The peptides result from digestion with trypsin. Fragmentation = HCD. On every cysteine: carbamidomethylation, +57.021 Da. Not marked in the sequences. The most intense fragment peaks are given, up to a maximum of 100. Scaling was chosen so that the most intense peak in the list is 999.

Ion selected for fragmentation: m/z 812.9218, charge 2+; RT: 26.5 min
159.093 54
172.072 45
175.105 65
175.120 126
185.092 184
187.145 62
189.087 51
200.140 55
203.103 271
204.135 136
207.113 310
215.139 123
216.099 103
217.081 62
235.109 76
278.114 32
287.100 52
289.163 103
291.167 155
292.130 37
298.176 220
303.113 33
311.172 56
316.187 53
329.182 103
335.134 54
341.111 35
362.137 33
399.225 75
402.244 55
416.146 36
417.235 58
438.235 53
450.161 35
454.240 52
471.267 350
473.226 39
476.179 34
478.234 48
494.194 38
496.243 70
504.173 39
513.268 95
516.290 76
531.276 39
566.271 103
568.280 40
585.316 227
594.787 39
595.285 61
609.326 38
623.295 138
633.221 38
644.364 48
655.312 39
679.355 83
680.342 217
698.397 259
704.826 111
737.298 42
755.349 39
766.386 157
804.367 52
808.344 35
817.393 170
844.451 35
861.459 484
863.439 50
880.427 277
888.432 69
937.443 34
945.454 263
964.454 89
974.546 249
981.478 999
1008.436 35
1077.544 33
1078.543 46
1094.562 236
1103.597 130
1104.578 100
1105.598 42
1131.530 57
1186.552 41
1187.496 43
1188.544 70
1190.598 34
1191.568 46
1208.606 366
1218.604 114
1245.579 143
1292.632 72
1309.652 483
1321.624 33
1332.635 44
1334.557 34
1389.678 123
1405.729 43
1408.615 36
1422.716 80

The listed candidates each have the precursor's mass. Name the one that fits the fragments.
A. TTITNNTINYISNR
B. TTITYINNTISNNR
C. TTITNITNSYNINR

Candidate C.

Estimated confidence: 99%
Peak labels: 175.120: y1 | 289.163: y2 | 402.244: y3 | 516.290: y4 | 679.355: y5 | 766.386: y6 | 880.427: y7 | 981.478: y8 | 1094.562: y9 | 1208.606: y10 | 1309.652: y11 | 203.103: b2 | 316.187: b3 | 417.235: b4 | 531.276: b5 | 644.364: b6 | 964.454: y8-NH3 | 1077.544: y9-NH3 | 1190.598: y10-H2O | 1191.568: y10-NH3 | 1292.632: y11-NH3 | 185.092: b2-H2O | 298.176: b3-H2O | 399.225: b4-H2O | 513.268: b5-H2O | 187.145: internal TI-CO | 215.139: internal TI | 216.099: internal TN | 278.114: internal YN | 311.172: internal ITN-H2O | 329.182: internal ITN | 478.234: internal SYNI